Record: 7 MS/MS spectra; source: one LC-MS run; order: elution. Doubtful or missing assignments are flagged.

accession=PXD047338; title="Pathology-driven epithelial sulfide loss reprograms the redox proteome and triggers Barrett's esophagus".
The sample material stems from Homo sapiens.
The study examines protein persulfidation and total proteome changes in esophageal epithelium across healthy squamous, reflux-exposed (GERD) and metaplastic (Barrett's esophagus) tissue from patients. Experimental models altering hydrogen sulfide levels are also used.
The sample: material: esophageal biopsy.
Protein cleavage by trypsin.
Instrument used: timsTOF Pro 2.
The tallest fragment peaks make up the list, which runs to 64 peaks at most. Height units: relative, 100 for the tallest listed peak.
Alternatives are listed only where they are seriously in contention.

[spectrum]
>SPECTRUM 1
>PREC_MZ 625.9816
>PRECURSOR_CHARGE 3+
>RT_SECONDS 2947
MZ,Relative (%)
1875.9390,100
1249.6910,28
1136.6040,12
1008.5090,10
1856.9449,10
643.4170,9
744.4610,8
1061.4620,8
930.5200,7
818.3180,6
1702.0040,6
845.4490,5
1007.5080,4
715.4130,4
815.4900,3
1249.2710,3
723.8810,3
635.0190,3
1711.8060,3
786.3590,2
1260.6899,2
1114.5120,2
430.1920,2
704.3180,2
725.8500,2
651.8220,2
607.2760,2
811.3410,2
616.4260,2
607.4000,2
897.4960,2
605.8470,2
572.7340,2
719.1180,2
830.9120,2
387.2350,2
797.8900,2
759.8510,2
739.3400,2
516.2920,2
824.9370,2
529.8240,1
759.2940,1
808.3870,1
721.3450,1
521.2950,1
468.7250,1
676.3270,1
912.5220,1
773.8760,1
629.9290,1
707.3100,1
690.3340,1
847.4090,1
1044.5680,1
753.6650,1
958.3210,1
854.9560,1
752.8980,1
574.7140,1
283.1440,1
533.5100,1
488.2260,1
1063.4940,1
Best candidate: GRSEADSDKN(+0.98)ATILELR
Confidence in the match: fairly confident, 90%
Could also be: none found
Fragment annotation:
- y5, 643.4170
- y6 +T, 744.4610
- y7 +A, 815.4900
- y8 +N(+0.98), 930.5200
- y9^2 +K, 529.8240
- y11 +SD, 1260.6899
- y13^2 +AD, 723.8810
- b8, 818.3180
- b10 +KN(+0.98), 1061.4620
- y8-H2O, 912.5220
- y9-NH3^2, 521.2950
- b14-H2O^2, 721.3450
- b15-NH3^2, 786.3590
- precursor, 1875.9390

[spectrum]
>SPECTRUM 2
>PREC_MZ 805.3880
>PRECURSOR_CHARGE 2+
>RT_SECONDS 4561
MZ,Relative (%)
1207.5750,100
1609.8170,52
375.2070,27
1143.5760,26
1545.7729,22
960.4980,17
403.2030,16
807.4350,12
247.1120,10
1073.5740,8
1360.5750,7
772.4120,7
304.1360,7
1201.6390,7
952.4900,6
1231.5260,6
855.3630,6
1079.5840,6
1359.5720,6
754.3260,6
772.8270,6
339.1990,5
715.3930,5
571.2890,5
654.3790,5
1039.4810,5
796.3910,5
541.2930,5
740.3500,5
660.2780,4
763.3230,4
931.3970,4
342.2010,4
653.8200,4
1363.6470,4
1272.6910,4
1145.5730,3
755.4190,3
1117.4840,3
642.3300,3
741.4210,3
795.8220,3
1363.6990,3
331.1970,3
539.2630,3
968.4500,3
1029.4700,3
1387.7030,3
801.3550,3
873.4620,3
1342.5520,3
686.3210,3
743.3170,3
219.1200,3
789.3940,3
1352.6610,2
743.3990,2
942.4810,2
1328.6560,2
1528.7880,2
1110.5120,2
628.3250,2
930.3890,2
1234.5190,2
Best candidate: M(+15.99)VGVPAALDM(+31.99)MLTGR
Confidence in the match: tentative, 45%
Could also be: M(+15.99)VGVPAALDMM(+31.99)LTGR - tentative, 45%
These differ only in where the modification sits.
Fragment annotation (top candidate):
- y6, 740.3500
- y7 +D, 855.3630
- y8 +L, 968.4500
- y9 +A, 1039.4810
- y10 +A, 1110.5120
- y11 +P, 1207.5750
- y12^2 +V, 653.8200
- y13 +G, 1363.6470
- b2 +M(+15.99)V, 247.1120
- b3 +G, 304.1360
- b4 +V, 403.2030
- b6 +PA, 571.2890
- b7 +A, 642.3300
- b8 +L, 755.4190
- b4-CH4SO, 339.1990
- a2, 219.1200
- a4, 375.2070
- precursor-H2O^2, 796.3910

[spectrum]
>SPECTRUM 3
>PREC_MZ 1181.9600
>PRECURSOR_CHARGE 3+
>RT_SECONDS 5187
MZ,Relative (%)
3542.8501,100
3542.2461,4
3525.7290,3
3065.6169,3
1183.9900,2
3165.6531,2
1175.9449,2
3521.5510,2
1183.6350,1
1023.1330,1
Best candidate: QTFTPPPQLQQQQVKQPSQPPPQEIFVPTTK via the M+1 peak
Confidence in the match: tentative, 55%
Could also be: none found
Fragment annotation:
- y27, 3065.6169
- b21-H2O^2, 1183.6350
- precursor-NH3^3, 1175.9449
- precursor, 3542.8501

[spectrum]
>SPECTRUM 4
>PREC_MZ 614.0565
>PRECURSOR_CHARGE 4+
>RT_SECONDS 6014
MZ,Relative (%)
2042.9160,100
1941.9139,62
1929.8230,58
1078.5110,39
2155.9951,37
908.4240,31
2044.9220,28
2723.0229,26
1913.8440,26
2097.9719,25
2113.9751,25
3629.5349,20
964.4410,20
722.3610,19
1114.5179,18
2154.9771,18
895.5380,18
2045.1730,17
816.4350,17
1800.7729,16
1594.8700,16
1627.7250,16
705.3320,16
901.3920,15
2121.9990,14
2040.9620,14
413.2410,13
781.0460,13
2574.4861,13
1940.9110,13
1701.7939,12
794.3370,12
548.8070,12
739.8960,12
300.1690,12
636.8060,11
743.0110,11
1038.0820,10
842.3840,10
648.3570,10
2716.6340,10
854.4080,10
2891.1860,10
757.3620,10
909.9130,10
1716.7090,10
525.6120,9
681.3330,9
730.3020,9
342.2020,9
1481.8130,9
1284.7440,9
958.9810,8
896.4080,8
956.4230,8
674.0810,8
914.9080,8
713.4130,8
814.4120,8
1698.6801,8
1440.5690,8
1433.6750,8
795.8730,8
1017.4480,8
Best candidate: unknown

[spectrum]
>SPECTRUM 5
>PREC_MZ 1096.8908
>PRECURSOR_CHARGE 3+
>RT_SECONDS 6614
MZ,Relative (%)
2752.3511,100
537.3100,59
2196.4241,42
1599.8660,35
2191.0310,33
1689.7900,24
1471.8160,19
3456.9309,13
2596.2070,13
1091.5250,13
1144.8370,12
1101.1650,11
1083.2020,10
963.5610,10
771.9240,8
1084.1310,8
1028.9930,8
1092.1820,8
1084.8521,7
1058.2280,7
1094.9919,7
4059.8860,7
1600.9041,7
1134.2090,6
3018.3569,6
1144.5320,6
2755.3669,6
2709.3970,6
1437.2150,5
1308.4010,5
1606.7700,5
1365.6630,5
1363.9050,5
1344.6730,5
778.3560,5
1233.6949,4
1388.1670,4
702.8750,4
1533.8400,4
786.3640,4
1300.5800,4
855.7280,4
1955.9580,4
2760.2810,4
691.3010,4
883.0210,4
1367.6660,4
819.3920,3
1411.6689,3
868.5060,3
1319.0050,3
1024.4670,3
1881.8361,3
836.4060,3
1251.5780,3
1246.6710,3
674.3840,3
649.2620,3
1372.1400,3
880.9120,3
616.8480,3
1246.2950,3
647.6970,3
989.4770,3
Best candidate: KPAAGLSAAPVPTAPAAGAPLM(+15.99)DFGN(+0.98)DFVPPAPR
Confidence in the match: tentative, 45%
Could also be: none found
Fragment annotation:
- y5, 537.3100
- y15, 1689.7900
- y16^2 +A, 880.9120
- y20^2, 1028.9930
- b11, 963.5610
- b14^2 +PTA, 616.8480
- b17 +PAA, 1471.8160
- b19 +GA, 1599.8660
- b29, 2752.3511
- b29-H2O^2, 1367.6660

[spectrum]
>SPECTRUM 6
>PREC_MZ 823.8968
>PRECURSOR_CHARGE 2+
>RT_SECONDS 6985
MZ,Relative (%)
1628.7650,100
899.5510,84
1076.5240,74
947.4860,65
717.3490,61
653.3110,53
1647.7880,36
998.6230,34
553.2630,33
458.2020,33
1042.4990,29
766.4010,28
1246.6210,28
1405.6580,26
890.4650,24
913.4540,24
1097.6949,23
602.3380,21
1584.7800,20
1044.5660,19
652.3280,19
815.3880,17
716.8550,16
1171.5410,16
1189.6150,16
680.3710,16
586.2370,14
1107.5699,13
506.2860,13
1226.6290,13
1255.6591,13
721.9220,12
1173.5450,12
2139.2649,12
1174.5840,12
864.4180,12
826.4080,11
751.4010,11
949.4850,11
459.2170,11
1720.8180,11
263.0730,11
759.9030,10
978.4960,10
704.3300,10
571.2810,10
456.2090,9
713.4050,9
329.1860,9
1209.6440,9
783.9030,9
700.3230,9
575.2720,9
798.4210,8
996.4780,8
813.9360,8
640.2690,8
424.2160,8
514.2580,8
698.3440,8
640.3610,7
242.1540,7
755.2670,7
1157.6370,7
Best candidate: QLSFEEFIMLM(+31.99)AR
Confidence in the match: tentative, 50%
Could also be: QLSFEEFIM(+31.99)LMAR - tentative, 40%
These differ only in where the modification sits.
Fragment annotation (top candidate):
- y5, 653.3110
- y6 +I, 766.4010
- y7 +F, 913.4540
- y8 +E, 1042.4990
- y9 +E, 1171.5410
- y11 +SF, 1405.6580
- b2 +QL, 242.1540
- b3 +S, 329.1860
- b4-NH3, 459.2170
- precursor-NH3^2, 815.3880

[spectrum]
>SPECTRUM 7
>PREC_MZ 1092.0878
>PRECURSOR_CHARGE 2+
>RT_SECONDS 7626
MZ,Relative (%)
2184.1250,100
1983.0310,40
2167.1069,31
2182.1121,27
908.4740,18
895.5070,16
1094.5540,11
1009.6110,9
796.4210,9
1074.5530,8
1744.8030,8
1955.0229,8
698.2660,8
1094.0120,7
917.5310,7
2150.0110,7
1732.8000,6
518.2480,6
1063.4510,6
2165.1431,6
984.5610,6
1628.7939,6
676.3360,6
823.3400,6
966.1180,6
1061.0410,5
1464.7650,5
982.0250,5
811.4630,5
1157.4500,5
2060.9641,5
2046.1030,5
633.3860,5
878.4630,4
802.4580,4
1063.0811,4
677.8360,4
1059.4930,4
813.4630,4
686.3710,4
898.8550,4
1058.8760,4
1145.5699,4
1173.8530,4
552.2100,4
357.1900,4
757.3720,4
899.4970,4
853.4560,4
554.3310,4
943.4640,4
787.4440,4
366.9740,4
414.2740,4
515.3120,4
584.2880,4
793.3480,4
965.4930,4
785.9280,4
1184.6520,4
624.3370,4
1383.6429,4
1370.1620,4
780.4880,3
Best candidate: unidentified